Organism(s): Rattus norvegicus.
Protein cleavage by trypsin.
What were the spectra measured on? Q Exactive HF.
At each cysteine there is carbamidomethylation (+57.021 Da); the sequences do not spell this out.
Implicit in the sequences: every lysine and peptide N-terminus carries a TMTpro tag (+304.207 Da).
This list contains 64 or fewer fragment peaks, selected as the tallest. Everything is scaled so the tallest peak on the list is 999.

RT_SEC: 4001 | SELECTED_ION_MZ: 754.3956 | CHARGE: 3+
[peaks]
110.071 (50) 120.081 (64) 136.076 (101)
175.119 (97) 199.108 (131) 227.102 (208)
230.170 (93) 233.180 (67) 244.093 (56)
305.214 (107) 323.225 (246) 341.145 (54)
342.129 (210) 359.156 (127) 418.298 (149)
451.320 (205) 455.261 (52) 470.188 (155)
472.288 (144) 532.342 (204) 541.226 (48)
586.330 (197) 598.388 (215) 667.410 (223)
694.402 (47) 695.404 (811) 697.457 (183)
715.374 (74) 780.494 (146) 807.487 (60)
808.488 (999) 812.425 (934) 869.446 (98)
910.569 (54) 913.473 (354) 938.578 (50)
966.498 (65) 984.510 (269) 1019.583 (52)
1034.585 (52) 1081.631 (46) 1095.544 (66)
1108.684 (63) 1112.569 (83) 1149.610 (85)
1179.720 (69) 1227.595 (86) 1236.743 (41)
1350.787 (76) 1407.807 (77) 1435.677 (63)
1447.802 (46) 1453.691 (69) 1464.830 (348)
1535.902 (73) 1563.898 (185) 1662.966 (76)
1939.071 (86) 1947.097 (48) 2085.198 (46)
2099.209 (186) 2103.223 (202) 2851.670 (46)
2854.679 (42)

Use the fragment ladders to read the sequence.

Precursor neutral mass is 2260.165 Da (m/z 754.3956, charge state 3+).

The y-ion series, read from the C-terminus, with a start of 19.018 (water plus a proton):
y1 175.119: +156.101 = R
y? 472.288: +297.169 = a stretch of undetermined residues
y? 586.330: +114.042 = N
y? 715.374: +129.044 = E
y? 812.425: +97.051 = P
y? 913.473: +101.048 = T
y? 984.510: +71.037 = A
y? 1112.569: +128.059 = Q
y? 1227.595: +115.026 = D
y? 1453.691: +226.096 = perhaps E + P (order unknown)
Intact peptide (MH+) less the final y ion: 807.48 = a stretch of undetermined residues

b series read N-terminus first; origin at a proton (1.007):
b1 418.298: +417.291 = L/I with the terminal +304.21
b? 532.342: +114.044 = tentatively N, or G + G
b? 695.404: +163.062 = Y
b? 808.488: +113.084 = L/I
b? 1034.585: +226.097 = perhaps E + P (order unknown)
b? 1149.610: +115.025 = D

From these steps alone: L<114.044>YL<226.097>DQATPEN<297.169>R. Read L as L or I.

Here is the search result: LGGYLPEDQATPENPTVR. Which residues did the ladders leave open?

- GG: calculated 114.043, observed 114.044
- PE: calculated 226.095, observed 226.097
- PTV: calculated 297.169, observed 297.169
Calculated mass 2260.166 Da; observed 2260.165 Da.

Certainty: near certain, 99%
Assigned peaks: Y immonium at 136.076; y1 at 175.119; internal TP at 199.108; internal PE at 227.102; internal DQ at 244.093; intact tag at 305.214; internal PEN at 341.145; internal PED at 342.129; b1 at 418.298; y4-NH3 at 455.261; internal PEDQ at 470.188; y4 at 472.288; b3 at 532.342; internal PEDQA at 541.226; y5 at 586.330; a4 at 667.410; b4 at 695.404; y6 at 715.374; a5 at 780.494; b5 at 808.488; y7 at 812.425; y8 at 913.473; y9-H2O at 966.498; y9 at 984.510; b7 at 1034.585; y10-NH3 at 1095.544; y10 at 1112.569; b8 at 1149.610; y11 at 1227.595; y13-H2O at 1435.677; y13 at 1453.691